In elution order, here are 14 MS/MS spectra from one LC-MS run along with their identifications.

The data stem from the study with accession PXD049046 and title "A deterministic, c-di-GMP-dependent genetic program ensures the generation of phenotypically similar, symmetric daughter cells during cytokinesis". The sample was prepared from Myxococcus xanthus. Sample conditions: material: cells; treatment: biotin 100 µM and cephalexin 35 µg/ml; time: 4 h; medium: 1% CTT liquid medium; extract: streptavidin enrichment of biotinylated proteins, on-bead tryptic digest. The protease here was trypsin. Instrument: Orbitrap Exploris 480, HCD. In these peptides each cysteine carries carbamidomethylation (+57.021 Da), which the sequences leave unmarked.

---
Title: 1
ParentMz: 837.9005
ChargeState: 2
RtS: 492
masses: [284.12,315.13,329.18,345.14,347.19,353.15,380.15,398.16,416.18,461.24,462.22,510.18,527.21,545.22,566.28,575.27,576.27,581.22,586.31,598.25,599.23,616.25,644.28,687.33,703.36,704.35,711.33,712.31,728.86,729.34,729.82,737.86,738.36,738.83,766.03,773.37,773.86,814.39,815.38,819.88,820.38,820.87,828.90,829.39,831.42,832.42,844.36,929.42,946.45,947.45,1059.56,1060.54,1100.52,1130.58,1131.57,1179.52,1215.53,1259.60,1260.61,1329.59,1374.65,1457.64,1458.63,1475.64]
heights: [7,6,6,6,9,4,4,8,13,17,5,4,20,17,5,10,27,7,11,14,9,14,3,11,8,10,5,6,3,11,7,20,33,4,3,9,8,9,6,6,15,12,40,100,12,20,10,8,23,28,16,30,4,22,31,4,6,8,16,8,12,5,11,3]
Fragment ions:
b3-H2O	284.12
int. NEA	315.13
y3-H2O	329.18
y3	347.19
b4-H2O	398.16
b4	416.18
y4	461.24
b5-H2O	527.21
b5	545.22
y5	575.27
b6-H2O	598.25
b6-NH3	599.23
b6	616.25
y12++	687.33
y6	703.36
b7-H2O	711.33
b7-NH3	712.31
y13-H2O++	728.86
b7	729.34
y13++	737.86
y13++ 13C	738.36
y14++	773.37
y7-NH3	814.39
p-H2O++	828.90
p-NH3++	829.39
y7	831.42
b8	844.36
y8-NH3	929.42
y8	946.45
y9	1059.56
b10	1100.52
y10	1130.58
y11	1259.60
b13	1457.64
Suggested sequence: EATNEALDQKNNEAK, high, 99%
Organism: Myxococcus xanthus

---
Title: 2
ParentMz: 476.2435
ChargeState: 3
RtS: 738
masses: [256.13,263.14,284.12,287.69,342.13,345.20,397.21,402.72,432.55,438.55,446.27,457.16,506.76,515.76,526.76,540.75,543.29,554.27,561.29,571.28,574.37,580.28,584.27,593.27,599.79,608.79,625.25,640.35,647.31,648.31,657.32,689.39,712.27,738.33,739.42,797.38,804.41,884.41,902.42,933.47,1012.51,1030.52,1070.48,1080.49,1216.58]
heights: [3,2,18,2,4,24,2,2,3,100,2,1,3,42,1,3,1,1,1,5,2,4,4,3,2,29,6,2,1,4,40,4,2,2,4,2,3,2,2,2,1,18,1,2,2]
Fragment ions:
int. PGE	284.12
y5++	287.69
int. PED	342.13
y6++	345.20
b4	397.21
y7++	402.72
y12+++	438.55
int. PEDD	457.16
y9-H2O++	506.76
y9++	515.76
b10++	540.75
y10-H2O++	571.28
y5	574.37
y10++	580.28
y11-H2O++	599.79
y11++	608.79
int. PGEPED	625.25
y12-H2O++	648.31
y12++	657.32
y6	689.39
b7	738.33
y7	804.41
y8	933.47
y9-H2O	1012.51
y9	1030.52
b10	1080.49
y11	1216.58
Suggested sequence: IPGEPEDDRALSK, high, 99%

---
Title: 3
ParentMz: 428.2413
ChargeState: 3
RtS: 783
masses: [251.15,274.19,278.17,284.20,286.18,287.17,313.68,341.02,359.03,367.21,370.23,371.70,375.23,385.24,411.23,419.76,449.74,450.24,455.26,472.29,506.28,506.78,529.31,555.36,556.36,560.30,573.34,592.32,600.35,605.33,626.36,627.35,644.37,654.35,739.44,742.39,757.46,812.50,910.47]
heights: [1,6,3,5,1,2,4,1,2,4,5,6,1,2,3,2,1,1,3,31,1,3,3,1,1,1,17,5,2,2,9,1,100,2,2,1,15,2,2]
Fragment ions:
y2	274.19
y11++	592.32
y7	812.50
Suggested sequence: VGANEPVKVDVR, fairly high, 90%
Probably co-isolated: VLATPVTR (2+, m/z 428.77): b3 284.20, y3 375.23, b4 385.24, y4 472.29, y5 573.34, y6 644.37, y7 757.46

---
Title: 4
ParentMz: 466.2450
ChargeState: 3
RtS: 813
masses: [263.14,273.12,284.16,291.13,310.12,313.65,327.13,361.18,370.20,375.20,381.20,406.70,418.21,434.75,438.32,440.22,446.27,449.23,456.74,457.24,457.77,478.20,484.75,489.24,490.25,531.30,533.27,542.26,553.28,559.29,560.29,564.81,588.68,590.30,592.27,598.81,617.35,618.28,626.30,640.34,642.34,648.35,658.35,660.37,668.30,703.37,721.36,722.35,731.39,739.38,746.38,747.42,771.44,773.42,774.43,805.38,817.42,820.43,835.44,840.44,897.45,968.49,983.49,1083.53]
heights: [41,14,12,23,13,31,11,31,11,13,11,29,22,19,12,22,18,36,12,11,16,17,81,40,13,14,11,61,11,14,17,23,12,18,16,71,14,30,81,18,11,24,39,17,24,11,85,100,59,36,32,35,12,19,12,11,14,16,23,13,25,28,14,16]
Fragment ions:
y5++	313.65
y6-H2O++	361.18
y6++	370.20
y3	375.20
y8++	449.23
y9++	484.75
y4	489.24
y10++	542.26
y11-NH3++	590.30
y11++	598.81
y5	626.30
y6-H2O	721.36
y6-NH3	722.35
y6	739.38
y7	840.44
y8	897.45
y9	968.49
y10	1083.53
Suggested sequence: TVLDAGTIHNEAR, high, 99%

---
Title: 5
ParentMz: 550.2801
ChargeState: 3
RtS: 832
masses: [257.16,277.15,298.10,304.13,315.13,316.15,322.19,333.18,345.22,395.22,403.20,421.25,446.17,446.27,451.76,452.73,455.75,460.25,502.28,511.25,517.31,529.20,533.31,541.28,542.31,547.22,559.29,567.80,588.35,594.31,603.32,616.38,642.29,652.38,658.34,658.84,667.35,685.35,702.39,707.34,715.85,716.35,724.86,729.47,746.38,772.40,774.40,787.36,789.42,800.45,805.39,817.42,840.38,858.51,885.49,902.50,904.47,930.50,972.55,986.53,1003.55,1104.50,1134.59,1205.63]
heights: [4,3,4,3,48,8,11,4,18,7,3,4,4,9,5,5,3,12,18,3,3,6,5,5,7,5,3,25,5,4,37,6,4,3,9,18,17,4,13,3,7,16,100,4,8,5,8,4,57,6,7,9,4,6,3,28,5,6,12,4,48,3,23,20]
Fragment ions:
int. DQA	315.13
b3	316.15
y3	345.22
y7++	395.22
int. DQAM	446.17
y8++	451.76
y4	460.25
y9++	502.28
y10++	567.80
y5	588.35
y11-H2O++	594.31
y11++	603.32
y12-H2O++	658.34
y12-NH3++	658.84
y12++	667.35
y6	702.39
y13-H2O++	715.85
y13-NH3++	716.35
y13++	724.86
y7-NH3	772.40
y14++	774.40
y7	789.42
y8	902.50
y9-NH3	986.53
y9	1003.55
y10	1134.59
y11	1205.63
Suggested sequence: TVDQAMTISNKDVAR, high, 99%

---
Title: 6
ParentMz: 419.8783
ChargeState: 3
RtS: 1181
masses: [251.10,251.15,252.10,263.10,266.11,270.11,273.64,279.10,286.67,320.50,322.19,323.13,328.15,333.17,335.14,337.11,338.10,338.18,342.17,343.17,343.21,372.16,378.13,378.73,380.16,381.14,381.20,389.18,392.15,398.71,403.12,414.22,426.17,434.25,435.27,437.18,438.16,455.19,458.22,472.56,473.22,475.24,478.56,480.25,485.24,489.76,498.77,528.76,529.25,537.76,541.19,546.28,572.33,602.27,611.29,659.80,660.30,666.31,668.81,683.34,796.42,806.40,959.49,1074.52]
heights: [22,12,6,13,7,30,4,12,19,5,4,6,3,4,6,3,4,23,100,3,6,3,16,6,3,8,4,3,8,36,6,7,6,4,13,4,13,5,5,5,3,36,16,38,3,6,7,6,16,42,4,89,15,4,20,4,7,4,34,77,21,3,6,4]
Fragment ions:
y4++	286.67
y5++	343.21
y6++	378.73
y7-H2O++	434.25
y3	435.27
y8-H2O++	498.77
y4	572.33
Suggested sequence: ENEEAIHFLR, fairly high, 90%
Organism: Myxococcus xanthus
Probably co-isolated: GQGPDFDYLHAHYR (4+, m/z 419.70): y2 338.18, b5 455.19, y3 475.24, y4 546.28, y5 683.34, y6 796.42, y7 959.49, y8 1074.52

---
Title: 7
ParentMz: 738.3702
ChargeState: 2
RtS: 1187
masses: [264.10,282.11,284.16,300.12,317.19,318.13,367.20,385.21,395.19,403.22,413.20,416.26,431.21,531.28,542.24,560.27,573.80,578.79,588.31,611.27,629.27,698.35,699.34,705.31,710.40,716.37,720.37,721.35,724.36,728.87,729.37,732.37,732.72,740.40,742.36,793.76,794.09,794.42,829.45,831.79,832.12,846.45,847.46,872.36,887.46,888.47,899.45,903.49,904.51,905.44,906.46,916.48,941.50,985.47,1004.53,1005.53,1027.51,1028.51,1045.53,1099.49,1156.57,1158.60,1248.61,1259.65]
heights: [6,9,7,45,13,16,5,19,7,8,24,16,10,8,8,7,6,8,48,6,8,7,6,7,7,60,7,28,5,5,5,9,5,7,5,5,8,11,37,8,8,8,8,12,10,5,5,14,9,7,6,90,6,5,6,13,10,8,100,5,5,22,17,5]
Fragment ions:
b3-H2O	300.12
y3	317.19
b3	318.13
a4	403.22
b4-H2O	413.20
y4	416.26
b4	431.21
y5	531.28
b5-H2O	542.24
y6	588.31
b6-H2O	629.27
y7-H2O	698.35
y7-NH3	699.34
y7	716.37
b7-H2O	742.36
y8	829.45
y9-NH3	899.45
y9	916.48
y10-H2O	1027.51
y10-NH3	1028.51
y10	1045.53
y11	1158.60
y12	1259.65
Suggested sequence: ESTIESLQGDVAAR, high, 99%
Organism: Myxococcus xanthus

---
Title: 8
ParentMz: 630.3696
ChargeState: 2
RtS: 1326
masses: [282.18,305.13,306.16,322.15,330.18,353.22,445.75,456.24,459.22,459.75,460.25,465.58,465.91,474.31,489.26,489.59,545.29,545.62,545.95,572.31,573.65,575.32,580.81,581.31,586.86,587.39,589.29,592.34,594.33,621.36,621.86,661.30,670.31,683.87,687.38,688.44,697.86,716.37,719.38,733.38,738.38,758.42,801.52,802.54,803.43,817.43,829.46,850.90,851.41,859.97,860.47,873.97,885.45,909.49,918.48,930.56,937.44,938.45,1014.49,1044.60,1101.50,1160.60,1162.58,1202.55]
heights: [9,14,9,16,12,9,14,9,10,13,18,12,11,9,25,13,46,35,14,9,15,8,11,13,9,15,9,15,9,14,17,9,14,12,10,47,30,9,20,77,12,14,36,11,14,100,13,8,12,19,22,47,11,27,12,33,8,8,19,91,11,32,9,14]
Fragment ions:
b3	330.18
b4	459.22
y4	474.31
b5	572.31
y10++	586.86
y5	587.39
p-H2O++	621.36
p-NH3++	621.86
y6	688.44
y7	801.52
y8	930.56
y9	1044.60
Suggested sequence: SKNELTLSVLR, high, 99%

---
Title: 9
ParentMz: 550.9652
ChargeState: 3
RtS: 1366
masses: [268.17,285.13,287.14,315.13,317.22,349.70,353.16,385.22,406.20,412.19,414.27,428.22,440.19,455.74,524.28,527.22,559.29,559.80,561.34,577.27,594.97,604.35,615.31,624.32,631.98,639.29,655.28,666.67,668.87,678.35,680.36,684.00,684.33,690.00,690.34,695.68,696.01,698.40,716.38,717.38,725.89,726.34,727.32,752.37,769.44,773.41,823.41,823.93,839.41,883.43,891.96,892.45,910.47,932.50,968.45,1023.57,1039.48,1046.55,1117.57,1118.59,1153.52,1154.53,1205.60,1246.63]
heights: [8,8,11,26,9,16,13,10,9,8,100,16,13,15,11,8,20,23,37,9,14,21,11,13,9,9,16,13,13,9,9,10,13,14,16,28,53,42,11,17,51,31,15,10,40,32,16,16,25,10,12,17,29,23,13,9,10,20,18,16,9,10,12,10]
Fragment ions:
y9++	455.74
y12++	604.35
y13++	668.87
y7	716.38
y14-NH3++	717.38
y14++	725.89
y8	773.41
y9-H2O	892.45
y9	910.47
y10	1023.57
Suggested sequence: SLNEALLHGGIANDVK, fairly high, 90%
Organism: Myxococcus xanthus
Probably co-isolated: LSSQHSQALEANYAHFPGLK (4+, m/z 550.28): y3 317.22, y4 414.27, y5 561.34, y6 698.40, y7 769.44, b8 839.41, y8 932.50, y9 1046.55, y10 1117.57, y11 1246.63

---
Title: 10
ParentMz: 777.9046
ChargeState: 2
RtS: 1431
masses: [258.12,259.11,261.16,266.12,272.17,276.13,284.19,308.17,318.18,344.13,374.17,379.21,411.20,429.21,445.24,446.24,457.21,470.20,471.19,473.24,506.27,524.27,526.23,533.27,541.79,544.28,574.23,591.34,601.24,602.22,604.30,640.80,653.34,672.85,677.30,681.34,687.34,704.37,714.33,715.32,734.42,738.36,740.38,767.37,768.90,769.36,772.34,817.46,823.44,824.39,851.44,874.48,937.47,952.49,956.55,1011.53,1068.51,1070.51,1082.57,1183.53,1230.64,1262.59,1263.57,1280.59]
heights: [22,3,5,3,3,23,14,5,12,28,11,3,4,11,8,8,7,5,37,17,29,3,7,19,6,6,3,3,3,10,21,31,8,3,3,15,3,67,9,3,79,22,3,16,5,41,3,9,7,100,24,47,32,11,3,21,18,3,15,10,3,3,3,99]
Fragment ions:
int. AHG	266.12
int. VAH	308.17
b3	374.17
int. AHGI	379.21
a4	445.24
b4	473.24
y4	506.27
y10++	541.79
b5	544.28
a6	653.34
y12++	672.85
b6	681.34
y6	704.37
b7	738.36
p-H2O++	768.90
y7	817.46
a8	823.44
b8	851.44
y8	874.48
y9	1011.53
y10	1082.57
Suggested sequence: (-17.03)-QVYVAHGIPTPAYR, high, 99%
Organism: Myxococcus xanthus
Probably co-isolated: QFPDMIGYASQGGGK (2+, m/z 778.36): y3 261.16, b2 276.13, y4 318.18, y5 446.24, y6 533.27, y7 604.30, y8 767.37, y9 824.39, y10 937.47, y11 1068.51, y12 1183.53, y13 1280.59

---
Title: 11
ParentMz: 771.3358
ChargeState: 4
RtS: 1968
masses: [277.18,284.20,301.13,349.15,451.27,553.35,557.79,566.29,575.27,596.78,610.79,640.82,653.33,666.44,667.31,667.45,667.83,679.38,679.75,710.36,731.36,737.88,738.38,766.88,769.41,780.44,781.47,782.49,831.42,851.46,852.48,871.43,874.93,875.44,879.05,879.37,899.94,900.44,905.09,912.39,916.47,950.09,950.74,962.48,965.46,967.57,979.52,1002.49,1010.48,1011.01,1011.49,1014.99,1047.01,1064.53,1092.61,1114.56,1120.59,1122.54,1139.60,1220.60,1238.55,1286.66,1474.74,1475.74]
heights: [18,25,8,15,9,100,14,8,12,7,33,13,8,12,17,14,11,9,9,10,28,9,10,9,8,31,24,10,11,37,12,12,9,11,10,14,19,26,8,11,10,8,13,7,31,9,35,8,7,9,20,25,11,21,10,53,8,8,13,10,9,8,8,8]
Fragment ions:
b3	349.15
y9++	557.79
y6	769.41
y21+++	879.05
y7	916.47
y23+++	950.09
y9	1114.56
Suggested sequence: AYNVDM(+15.99)EEAEHSFEHYPTFAQFFTR, fairly high, 90%
Organism: Myxococcus xanthus
Probably co-isolated: LAVVMGHSHCGAIQATLDYLR (3+, m/z 771.39): b3 284.20, y4 566.29, y5 679.38, y7 851.46, y8 979.52

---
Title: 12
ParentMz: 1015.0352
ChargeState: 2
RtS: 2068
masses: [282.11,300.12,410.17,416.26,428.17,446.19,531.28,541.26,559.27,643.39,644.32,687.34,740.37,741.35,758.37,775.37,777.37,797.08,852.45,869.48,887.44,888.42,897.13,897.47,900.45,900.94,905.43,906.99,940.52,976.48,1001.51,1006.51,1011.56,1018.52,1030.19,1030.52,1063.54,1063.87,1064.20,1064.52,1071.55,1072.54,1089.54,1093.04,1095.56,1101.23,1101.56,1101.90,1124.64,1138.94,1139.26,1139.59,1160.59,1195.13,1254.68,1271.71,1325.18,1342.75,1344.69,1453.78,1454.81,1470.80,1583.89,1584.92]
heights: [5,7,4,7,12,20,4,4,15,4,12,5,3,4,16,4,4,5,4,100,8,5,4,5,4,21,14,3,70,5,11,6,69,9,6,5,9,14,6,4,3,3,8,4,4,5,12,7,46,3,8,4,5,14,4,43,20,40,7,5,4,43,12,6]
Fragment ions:
b3-H2O	300.12
y3	416.26
b4	446.19
b5-H2O	541.26
b5	559.27
y5	643.39
b7	758.37
y7-NH3	852.45
y7	869.48
b8	905.43
y8	940.52
y9	1011.56
b9	1018.52
b10-H2O	1071.55
b10-H2O 13C	1072.54
y10	1124.64
b11	1160.59
y11-NH3	1254.68
y11	1271.71
y12	1342.75
y13-NH3	1453.78
y13	1470.80
y14	1583.89
Suggested sequence: DTTQIQAFLAAPENLQLR, high, 99%
Organism: Myxococcus xanthus

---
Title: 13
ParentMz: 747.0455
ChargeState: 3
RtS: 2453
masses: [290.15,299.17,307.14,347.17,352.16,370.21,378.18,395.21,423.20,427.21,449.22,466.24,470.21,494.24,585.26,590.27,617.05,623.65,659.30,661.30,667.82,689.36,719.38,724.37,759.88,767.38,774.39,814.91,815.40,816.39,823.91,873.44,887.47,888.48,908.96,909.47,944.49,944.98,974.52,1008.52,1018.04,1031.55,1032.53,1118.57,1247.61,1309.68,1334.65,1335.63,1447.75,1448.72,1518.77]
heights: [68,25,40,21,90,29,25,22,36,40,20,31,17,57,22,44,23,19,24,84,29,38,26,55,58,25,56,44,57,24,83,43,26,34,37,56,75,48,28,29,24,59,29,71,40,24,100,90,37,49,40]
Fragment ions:
y2	290.15
int. AVQ	299.17
b3	352.16
int. AAVQ	370.21
a4	395.21
b4	423.20
y3	427.21
a5	466.24
b5	494.24
y4	590.27
y12-NH3++	659.30
y5	661.30
y12++	667.82
y13++	724.37
y14++	759.88
y6	774.39
y15-H2O++	814.91
y15-NH3++	815.40
y15++	823.91
y16++	873.44
y7	887.47
y17++	908.96
y17++ 13C	909.47
y18++	944.49
y8	974.52
y9	1031.55
y10	1118.57
y11	1247.61
y12	1334.65
b14-NH3	1335.63
y13	1447.75
b15-NH3	1448.72
y14	1518.77
Suggested sequence: GFFAAVQALSESGSLLAYHDR, high, 99%
Organism: Myxococcus xanthus

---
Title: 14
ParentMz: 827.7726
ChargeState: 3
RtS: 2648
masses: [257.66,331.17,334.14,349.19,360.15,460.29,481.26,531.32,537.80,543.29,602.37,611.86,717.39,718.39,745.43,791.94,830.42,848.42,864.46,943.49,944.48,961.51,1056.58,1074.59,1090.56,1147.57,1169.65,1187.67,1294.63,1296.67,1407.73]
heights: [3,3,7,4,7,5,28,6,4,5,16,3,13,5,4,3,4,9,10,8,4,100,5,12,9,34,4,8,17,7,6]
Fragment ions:
y5-NH3++	257.66
int. FGE	334.14
y4	460.29
y9++	481.26
y5	531.32
b6-H2O	543.29
y6	602.37
y7	717.39
b9-H2O	830.42
b9	848.42
y8	864.46
b10-H2O	943.49
y9-NH3	944.48
b10	961.51
b11-H2O	1056.58
b11	1074.59
y10	1090.56
y11	1147.57
b12-H2O	1169.65
b12	1187.67
y12	1294.63
y13	1407.73
Suggested sequence: TAGFALASELLLFGEPFDAATALR, high, 99%
Organism: Myxococcus xanthus